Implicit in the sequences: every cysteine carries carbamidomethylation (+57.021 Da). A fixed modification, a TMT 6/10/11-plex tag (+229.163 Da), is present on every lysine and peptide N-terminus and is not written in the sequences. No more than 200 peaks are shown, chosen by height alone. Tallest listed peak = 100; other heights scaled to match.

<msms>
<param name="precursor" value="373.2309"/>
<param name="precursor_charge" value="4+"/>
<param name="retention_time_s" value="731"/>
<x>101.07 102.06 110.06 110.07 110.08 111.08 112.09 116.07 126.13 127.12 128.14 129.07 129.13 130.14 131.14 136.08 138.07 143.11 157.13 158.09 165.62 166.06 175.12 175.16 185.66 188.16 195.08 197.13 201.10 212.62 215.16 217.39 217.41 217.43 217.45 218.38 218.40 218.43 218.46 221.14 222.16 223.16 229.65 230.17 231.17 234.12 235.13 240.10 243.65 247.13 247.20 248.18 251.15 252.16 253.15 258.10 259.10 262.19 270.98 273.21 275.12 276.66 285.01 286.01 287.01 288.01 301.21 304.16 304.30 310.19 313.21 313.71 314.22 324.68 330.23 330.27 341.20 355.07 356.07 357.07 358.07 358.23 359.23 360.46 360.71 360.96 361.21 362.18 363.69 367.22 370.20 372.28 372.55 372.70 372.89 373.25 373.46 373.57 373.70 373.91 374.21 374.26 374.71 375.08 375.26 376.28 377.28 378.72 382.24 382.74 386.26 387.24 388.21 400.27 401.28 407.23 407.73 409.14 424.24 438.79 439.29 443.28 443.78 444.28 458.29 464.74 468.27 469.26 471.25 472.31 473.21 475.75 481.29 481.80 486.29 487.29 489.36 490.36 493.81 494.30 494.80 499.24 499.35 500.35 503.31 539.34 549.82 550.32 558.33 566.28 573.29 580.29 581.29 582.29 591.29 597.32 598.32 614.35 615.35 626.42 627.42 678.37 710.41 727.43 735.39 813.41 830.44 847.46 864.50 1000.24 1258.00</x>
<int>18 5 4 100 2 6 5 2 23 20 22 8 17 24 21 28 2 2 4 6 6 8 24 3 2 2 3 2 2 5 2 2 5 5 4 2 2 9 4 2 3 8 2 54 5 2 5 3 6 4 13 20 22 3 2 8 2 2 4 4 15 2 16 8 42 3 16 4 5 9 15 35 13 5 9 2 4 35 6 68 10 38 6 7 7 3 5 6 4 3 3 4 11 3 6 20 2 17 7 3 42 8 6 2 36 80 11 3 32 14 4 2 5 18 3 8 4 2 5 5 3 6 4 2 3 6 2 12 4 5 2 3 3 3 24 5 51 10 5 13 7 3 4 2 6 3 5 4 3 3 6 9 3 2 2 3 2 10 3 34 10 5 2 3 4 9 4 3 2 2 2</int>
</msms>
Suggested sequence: QQQIHHIK, 0.99
Modified residues: only the fixed ones; Monoisotopic mass: 1488.8931 Da; Matched intensity: 45%; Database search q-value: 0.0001; Observed mass: 1488.894 Da; Order taken from the database: none
Fragment assignments: [(101.07, "imm Q"), (110.07, "imm H"), (111.08, "imm H iso1"), (126.13, "tag reporter"), (127.12, "tag reporter"), (128.14, "tag reporter"), (129.13, "tag reporter"), (130.14, "tag reporter"), (131.14, "tag reporter"), (230.17, "intact tag"), (231.17, "intact tag iso1"), (313.71, "y3++"), (314.22, "y3++ iso1"), (330.23, "a1"), (358.23, "b1"), (359.23, "b1 iso1"), (376.28, "y1"), (377.28, "y1 iso1"), (382.24, "y4++"), (382.74, "y4++ iso1"), (388.21, "int(IHH)"), (438.79, "y5++"), (439.29, "y5++ iso1"), (458.29, "a2"), (468.27, "b2-H2O"), (469.26, "b2-NH3"), (486.29, "b2"), (487.29, "b2 iso1"), (489.36, "y2"), (490.36, "y2 iso1"), (494.30, "y6-NH3++"), (494.80, "y6-NH3++ iso1"), (558.33, "y7-NH3++"), (597.32, "b3-NH3"), (614.35, "b3"), (615.35, "b3 iso1"), (626.42, "y3"), (627.42, "y3 iso1"), (710.41, "b4-NH3"), (727.43, "b4"), (847.46, "b5-NH3"), (864.50, "b5")]

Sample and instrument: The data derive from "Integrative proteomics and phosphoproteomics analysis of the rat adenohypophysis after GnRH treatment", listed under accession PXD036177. organism=Rattus norvegicus. The sample: material: adenohypophysis; multiplexed conditions: negative control and GnRH (gonadorelin) treated. Peptides were generated by digestion with trypsin. Precursors were fragmented using HCD; instrument: Q Exactive HF.